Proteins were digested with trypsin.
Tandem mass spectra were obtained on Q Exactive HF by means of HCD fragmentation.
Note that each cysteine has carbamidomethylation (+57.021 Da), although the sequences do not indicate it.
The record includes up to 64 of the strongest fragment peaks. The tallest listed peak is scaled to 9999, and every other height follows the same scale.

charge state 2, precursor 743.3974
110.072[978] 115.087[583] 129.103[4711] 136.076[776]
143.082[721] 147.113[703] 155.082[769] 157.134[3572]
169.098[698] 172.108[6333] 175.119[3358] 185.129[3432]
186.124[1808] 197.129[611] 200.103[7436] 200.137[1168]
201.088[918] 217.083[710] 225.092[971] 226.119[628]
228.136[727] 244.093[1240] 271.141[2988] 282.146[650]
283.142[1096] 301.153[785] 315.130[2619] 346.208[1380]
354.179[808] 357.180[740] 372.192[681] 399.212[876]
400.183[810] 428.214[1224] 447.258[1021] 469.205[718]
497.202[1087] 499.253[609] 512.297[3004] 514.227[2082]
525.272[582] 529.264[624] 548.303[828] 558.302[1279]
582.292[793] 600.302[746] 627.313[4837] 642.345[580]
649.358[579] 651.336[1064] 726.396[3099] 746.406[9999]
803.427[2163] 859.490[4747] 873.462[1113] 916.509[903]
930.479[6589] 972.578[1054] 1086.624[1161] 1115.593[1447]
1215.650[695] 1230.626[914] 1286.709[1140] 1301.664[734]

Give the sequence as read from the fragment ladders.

The precursor ion at m/z 743.3974 carries charge 2+, so its neutral mass is 1484.780 Da.

Series: y; read from: C-terminus; start: water plus a proton (19.018):
y1 175.119: +156.101 = R
y3 399.212: +224.093 = perhaps H + S (order unknown)
y4 512.297: +113.085 = L/I
y5 627.313: +115.016 = D
y6 726.396: +99.083 = V
y7 873.462: +147.066 = F
y8 930.479: +57.017 = G
y10 1115.593: +185.114 = perhaps G + K (order unknown)
y11 1230.626: +115.033 = D
y12 1301.664: +71.038 = A
From the last y ion to the intact peptide (MH+): 184.12 = perhaps A + L/I (order unknown)

b-ion ladder, read starting at the N-terminus, from a single proton (1.007):
b2 185.129: +184.122 = perhaps A + L/I (order unknown)
b(n) 428.214: +243.085 = perhaps D + Q, or E + N, or G + W (order unknown)

b 428.214 plus y 1115.593 differs from the neutral mass plus two protons by 57.01 = G
b 428.214 plus y 930.479 differs from the neutral mass plus two protons by 128.10 = K

Putting the steps together: (184.122 Da)ADGKGFVDL(224.093 Da)R. This is not a full sequence. L = Leu or Ile.

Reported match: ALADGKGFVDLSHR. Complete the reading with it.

184.122 Da is AL, whose residues add up to 184.121.
224.093 Da is SH, whose residues add up to 224.091.
Total: 1484.774 Da calculated, 1484.780 Da from the precursor.

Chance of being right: 99%
Fragment matches:
y8: 930.479
y5: 627.313
a2: 157.134
b2: 185.129
y1: 175.119
y6: 726.396
y4: 512.297
y10: 1115.593
y10^2+: 558.302
internal ADG: 244.093
b5: 428.214
y7: 873.462
y12^2+: 651.336
imm. H: 110.072
y11: 1230.626
y3: 399.212
internal DGK: 301.153
internal LADG: 357.180
y12: 1301.664
b8-NH3^2+: 372.192